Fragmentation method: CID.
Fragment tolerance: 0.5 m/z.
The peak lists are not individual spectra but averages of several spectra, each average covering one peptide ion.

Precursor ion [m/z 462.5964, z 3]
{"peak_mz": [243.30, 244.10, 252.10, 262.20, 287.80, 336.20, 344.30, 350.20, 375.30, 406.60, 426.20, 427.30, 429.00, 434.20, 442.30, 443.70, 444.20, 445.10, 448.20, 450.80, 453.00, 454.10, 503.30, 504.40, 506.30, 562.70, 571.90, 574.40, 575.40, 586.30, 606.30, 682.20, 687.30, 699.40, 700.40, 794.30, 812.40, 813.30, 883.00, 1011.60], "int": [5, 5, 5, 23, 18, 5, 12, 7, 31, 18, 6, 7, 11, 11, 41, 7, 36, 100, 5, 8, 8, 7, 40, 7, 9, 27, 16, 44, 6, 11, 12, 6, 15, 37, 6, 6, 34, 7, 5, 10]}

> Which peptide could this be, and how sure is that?
SGVINDLLAQISR
Confidence: 0.99
Close rivals: none found

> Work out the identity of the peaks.
574.40: y5, 442.30: b9++, 503.30: y4, 699.40: b7, 812.40: b8, 375.30: y3, 562.70: b11++ or y10-H2O++, 262.20: y2, 406.60: b8++, 287.80: y5++, 571.90: y10++, 687.30: y6, 344.30: y6++, 606.30: b12++, 586.30: b6, 1011.60: b10, 506.30: b10++ or y9-H2O++, 350.20: b7++, 813.30: b8 iso1, 504.40: y4 iso1, 700.40: b7 iso1, 575.40: y5 iso1, 252.10: y4++

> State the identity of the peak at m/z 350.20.
m/z 350.20 = b7++; the first 7 residues (SGVINDL), charge 2+.

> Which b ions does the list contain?
b6, b7, b8, b9, b10 and b12.

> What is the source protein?
Eukaryotic translation initiation factor 2 subunit alpha (tif211, P56286), residues 164 to 176.

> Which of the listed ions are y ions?
y2, y3, y4, y5, y6 and y10.